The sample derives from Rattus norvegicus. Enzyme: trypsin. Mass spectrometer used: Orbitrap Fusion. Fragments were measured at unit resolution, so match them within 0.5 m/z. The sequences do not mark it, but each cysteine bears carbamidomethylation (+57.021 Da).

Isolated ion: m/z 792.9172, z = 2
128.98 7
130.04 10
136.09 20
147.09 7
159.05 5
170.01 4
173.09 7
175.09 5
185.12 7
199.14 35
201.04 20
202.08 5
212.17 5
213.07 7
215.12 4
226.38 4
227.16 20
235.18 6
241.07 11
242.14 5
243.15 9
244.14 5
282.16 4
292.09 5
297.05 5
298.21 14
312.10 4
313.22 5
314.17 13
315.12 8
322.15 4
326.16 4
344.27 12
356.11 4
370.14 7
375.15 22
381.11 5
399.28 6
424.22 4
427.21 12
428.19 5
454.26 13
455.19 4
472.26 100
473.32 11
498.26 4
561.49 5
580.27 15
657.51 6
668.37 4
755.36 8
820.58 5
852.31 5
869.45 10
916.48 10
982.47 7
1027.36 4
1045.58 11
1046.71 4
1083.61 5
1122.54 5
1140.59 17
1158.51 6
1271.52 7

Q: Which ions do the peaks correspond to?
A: y1-NH3 at 130.04 | y1 at 147.09 | a2 at 199.14 | b2 at 227.16 | b3 at 298.21 | y3 at 375.15 | a4 at 399.28 | b4 at 427.21 | y4-H2O at 454.26 | y4 at 472.26 | y4 13C at 473.32 | y12++ at 580.27 | y8-NH3 at 755.36 | y10 at 916.48 | y11 at 1045.58 | y11 13C at 1046.71 | y12-H2O at 1140.59 | y12 at 1158.51

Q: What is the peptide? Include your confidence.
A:
1) IIAELESGGGSVPPMK 99%

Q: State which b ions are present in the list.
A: b2, b3 and b4.

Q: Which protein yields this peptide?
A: SRC kinase signaling inhibitor 1 (Srcin1, Q9QXY2), residues 1119 to 1134.

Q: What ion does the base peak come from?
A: That peak, m/z 472.26, is y4: the last 4 residues (PPMK), charge 1+.

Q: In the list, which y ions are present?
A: y1, y3, y4, y10, y11 and y12.